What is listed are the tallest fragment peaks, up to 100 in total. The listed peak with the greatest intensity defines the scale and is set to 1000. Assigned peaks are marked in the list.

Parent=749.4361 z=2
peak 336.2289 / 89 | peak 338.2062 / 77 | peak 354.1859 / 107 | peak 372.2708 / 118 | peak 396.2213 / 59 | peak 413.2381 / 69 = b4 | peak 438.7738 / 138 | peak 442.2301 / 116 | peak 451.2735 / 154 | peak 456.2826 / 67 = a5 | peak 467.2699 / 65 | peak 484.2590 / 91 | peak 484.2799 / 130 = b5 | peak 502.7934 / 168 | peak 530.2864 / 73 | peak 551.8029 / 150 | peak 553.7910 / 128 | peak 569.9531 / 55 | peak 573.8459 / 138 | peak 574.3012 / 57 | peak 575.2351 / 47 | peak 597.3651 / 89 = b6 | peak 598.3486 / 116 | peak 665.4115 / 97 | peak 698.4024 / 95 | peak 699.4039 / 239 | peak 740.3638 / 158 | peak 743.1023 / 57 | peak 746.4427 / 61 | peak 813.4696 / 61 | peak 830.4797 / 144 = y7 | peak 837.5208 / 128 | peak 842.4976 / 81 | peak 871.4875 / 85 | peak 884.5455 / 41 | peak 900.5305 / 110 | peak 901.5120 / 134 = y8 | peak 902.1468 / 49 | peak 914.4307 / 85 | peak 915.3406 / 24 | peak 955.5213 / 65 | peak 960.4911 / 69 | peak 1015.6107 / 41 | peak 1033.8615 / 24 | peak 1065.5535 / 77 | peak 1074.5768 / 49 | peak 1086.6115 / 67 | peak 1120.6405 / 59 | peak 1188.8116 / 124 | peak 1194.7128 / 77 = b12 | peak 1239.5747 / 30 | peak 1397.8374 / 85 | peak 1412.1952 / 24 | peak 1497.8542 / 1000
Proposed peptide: TPLTALATQAILER
Estimated probability: 0.90
Modifications: none | Calculated monoisotopic mass: 1496.8562 Da | Precursor mass error: +0.9 ppm | Matched intensity: 12% | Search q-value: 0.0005 | Organism: Caulobacter vibrioides | Measured neutral mass: 1496.858 Da | Order not shown by the fragments: T1-T4, T8-L12, E13-R14

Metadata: The origin of the sample is Caulobacter vibrioides NA1000. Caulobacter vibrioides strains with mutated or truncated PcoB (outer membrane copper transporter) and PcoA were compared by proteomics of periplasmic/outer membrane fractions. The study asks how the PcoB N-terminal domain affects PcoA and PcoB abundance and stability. Sample details: strain: NA1000; medium: PYE. Digestion enzyme: trypsin. Tandem mass spectra were obtained on timsTOF Pro.